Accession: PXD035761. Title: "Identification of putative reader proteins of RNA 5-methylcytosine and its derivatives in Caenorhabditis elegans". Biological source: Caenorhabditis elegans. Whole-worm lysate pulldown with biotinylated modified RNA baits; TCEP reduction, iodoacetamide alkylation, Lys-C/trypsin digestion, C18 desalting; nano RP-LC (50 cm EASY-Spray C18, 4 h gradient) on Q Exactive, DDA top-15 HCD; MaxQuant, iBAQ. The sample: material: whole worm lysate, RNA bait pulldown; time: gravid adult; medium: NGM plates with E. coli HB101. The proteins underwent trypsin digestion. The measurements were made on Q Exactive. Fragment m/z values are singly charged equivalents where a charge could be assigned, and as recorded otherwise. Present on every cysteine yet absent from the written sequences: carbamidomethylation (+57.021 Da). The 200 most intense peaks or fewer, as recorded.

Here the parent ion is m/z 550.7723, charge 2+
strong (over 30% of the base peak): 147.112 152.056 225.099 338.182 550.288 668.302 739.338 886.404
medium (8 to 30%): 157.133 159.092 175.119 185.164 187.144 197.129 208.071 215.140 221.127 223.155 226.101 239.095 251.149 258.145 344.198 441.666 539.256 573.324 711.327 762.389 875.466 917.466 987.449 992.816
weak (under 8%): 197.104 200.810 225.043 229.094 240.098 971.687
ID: ITFAEYNSR
Reliability: very strong, 99%
Molecular formula: C49H73N13O16; Theoretical neutral mass: 1099.5298 Da; Precursor error: +0.2 ppm; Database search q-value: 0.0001; Precursor neutral mass: 1099.530 Da; Residues whose order the peaks leave open: Y6-S8
Peak labels: 175.119 is y1; 187.144 is a2; 197.129 is b2-18; 215.140 is b2; 344.198 is b3-18; 539.256 is y4; 668.302 is y5; 739.338 is y6; 886.404 is y7; 987.449 is y8